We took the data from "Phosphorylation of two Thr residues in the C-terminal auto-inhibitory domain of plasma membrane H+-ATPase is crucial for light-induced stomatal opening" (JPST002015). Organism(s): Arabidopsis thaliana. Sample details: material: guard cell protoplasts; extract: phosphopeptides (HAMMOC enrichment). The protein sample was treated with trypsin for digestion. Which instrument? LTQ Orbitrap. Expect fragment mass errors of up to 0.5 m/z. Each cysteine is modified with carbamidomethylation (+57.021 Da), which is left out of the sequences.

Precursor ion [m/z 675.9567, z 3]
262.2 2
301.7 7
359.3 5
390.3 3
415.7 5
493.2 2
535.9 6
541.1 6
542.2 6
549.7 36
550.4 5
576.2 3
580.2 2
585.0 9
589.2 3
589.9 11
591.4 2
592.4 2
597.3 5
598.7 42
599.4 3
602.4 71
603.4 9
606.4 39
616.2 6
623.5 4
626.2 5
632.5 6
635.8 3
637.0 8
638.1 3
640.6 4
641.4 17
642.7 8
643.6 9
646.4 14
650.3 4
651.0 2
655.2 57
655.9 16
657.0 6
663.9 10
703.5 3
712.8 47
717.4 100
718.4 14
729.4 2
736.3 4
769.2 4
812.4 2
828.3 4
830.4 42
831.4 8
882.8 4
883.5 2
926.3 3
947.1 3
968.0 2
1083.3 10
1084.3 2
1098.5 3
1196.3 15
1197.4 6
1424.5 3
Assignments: 262.2 (y2 +SR), 390.3 (y3 +Q), 602.4 (y5 +PD), 717.4 (y6 +D), 359.3 (y6(2+)), 830.4 (y7 +I), 415.7 (y7(2+)), 1083.3 (b9), 1196.3 (b10 +I), 598.7 (b10(2+)), 655.2 (b11(2+) +I), 1424.5 (b12 +D), 712.8 (b12(2+)), 882.8 (b15(2+) +PDQ), 812.4 (y7-H2O), 769.2 (b7-H3PO4), 493.2 (b9-H3PO4(2+)), 1098.5 (b10-H3PO4), 549.7 (b10-H3PO4(2+)), 589.9 (b10-H2O(2+)), 606.4 (b11-H3PO4(2+)), 646.4 (b11-H2O(2+)), 663.9 (b12-H3PO4(2+)), 643.6 (parent-H3PO4(3+)), 603.4 (y5 isotope), 718.4 (y6 isotope), 831.4 (y7 isotope), 1084.3 (b9 isotope), 1197.4 (b10 isotope)
Sequence: GQYHDS[+79.9663]VTDIIDPDQSR, probability 95%
Mods: phosphorylation on S6; Chemical formula: C81H125N24O35P; Calculated mass: 2024.8477 Da; Precursor mass error: +0.3 ppm; Explained intensity: 76%; Cleavages seen: 6 of 16; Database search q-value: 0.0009; Residues whose order the peaks leave open: G1-D9, P13-D14, S16-R17